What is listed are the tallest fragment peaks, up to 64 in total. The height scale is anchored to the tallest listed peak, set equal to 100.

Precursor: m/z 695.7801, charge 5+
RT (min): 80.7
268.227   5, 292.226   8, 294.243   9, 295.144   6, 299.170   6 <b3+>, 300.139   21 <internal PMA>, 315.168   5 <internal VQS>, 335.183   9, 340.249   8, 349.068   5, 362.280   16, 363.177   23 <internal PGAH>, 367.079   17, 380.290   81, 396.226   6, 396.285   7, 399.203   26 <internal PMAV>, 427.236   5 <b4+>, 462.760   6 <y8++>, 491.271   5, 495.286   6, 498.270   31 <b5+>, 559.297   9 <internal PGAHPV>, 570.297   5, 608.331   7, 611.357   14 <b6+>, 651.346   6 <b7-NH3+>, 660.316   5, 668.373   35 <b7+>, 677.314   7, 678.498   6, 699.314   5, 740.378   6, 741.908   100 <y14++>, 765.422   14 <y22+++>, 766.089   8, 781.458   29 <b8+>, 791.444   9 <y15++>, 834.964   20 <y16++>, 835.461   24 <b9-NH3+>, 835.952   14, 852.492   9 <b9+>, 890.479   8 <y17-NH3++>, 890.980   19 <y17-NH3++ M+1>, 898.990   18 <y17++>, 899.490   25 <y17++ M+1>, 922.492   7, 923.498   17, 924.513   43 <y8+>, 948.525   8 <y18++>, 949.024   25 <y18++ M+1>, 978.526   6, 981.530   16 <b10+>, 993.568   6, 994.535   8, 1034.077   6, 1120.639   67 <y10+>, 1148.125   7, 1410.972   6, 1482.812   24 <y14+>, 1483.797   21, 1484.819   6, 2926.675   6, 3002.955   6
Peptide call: AQVQALGLAEAQPMAVVQSVPGAHPVPVYAFSIK selected as M+1 (90%)
Modifications: none | Elemental formula: C159H253N41O44S | Monoisotopic mass: 3472.8541 Da | Cleavages seen: 16 of 33 | Protein match: Protein PML (PML, P29590)

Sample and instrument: Sample origin: Homo sapiens. Sample details: strain: U2OS; treatment: hydroxyurea; time: 2 h; extract: His10-SUMO-2 conjugate purification (denaturing). The digesting enzyme was trypsin. For these spectra the fragmentation method was HCD.